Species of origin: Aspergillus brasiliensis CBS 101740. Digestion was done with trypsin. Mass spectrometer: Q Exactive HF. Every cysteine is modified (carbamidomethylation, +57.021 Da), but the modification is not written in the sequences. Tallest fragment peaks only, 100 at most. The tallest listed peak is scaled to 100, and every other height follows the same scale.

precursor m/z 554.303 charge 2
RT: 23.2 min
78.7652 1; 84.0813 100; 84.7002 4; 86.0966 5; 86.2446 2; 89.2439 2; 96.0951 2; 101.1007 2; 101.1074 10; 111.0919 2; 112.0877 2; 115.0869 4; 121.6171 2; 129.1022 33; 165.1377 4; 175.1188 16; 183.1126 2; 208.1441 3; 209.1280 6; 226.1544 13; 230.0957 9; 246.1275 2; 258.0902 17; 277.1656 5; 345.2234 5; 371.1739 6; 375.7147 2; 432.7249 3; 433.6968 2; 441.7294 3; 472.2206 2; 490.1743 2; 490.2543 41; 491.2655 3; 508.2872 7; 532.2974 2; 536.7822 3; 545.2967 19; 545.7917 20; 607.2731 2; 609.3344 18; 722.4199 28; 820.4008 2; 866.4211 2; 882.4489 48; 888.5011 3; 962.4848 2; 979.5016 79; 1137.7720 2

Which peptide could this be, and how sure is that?
* KPCLTYGLR (very strong, 99%)

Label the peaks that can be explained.
84.0813	immonium K-NH3
86.0966	immonium L/I
101.1074	a1
112.0877	immonium R-NH3
175.1188	y1
208.1441	b2-H2O
209.1280	b2-NH3
226.1544	b2
230.0957	int. PC-CO
258.0902	int. PC
345.2234	y3
371.1739	int. PCL
432.7249	y7-H2O^2
441.7294	y7^2
472.2206	int. PCLT
490.2543	y8^2
491.2655	y4-NH3
508.2872	y4
545.2967	precursor-H2O^2
545.7917	precursor-NH3^2
609.3344	y5
722.4199	y6
820.4008	b7
882.4489	y7
979.5016	y8

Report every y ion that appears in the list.
y1, y3, y4, y5, y6, y7 and y8.